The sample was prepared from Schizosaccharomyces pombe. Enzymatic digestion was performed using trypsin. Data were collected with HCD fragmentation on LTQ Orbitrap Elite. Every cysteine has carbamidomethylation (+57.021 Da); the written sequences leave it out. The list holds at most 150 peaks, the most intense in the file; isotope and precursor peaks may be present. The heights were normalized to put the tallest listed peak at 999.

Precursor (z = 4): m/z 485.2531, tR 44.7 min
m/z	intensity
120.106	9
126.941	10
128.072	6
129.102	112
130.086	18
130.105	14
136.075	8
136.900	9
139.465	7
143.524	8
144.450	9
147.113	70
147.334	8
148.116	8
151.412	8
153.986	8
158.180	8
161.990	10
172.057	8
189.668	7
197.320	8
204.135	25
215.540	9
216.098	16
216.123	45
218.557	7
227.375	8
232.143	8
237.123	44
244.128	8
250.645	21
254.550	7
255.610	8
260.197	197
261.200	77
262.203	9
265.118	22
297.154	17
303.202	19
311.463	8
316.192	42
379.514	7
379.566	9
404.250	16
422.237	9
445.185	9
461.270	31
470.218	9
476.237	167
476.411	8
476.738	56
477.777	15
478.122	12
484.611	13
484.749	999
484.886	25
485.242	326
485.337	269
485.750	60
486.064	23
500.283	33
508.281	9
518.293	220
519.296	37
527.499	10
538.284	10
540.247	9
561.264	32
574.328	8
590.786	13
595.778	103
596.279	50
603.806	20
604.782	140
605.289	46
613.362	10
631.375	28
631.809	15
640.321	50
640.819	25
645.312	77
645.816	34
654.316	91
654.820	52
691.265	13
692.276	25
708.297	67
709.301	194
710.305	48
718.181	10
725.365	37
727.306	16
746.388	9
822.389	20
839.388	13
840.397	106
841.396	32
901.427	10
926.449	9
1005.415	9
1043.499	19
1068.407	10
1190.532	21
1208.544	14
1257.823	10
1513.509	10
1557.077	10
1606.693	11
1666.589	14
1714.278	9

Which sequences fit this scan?
TYKEHLEYGSVLGGTVGK
Confidence in the match: 99%
Also possible: none

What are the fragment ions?
mz,ion
147.11,y1
204.14,y2
303.20,y3
404.25,y4
461.27,y5
518.29,y6
631.38,y7
316.19,y7²⁺
265.12,b2
561.26,b9²⁺
604.78,b10²⁺
654.32,b11²⁺
129.10,y1-H2O
130.09,y1-NH3
500.28,y6-H2O
250.65,y6-H2O²⁺
613.36,y7-H2O
595.78,b10-H2O²⁺
645.31,b11-H2O²⁺
237.12,a2
216.10,GGT internal
244.13,GSV internal
136.08,immonium Y
130.11,y1-H2O M+1
148.12,y1 M+1
519.30,y6 M+1
596.28,b10-H2O²⁺ M+1
605.29,b10²⁺ M+1
645.82,b11-H2O²⁺ M+1
654.82,b11²⁺ M+1

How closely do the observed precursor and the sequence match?
m/z (calc) = 485.2546; error = -3.2 ppm.